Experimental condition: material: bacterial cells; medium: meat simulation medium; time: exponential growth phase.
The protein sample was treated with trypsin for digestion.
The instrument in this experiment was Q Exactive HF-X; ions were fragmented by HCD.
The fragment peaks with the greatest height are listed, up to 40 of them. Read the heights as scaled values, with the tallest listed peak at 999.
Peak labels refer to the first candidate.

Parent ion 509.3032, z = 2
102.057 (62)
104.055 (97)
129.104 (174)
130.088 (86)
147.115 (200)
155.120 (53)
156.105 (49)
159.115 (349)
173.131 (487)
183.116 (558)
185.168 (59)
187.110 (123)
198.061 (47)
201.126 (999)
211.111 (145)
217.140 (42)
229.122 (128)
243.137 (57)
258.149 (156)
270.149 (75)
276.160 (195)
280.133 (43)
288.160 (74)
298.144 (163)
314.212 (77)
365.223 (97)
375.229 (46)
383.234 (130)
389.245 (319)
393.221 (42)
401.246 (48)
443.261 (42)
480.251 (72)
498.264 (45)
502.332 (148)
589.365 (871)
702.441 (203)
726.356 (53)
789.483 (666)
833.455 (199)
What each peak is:
147.115: y1 +K
276.160: y2 +E
389.245: y3 +L
502.332: y4 +I
589.365: y5 +S
789.483: y7 +SL
229.122: b2 +EV
129.104: y1-H2O
130.088: y1-NH3
258.149: y2-H2O
211.111: b2-H2O
298.144: b3-H2O
498.264: b5-H2O
102.057: a1
201.126: a2
288.160: a3
159.115: internal VS-CO
187.110: internal VS
243.137: internal LE
314.212: internal LSI
401.246: internal SLSI
Sequence: EVSLSILEK (99%)
Modifications: none; Molecular formula: C45H80N10O16; Precursor error: +16.2 ppm; Explained intensity: 68%; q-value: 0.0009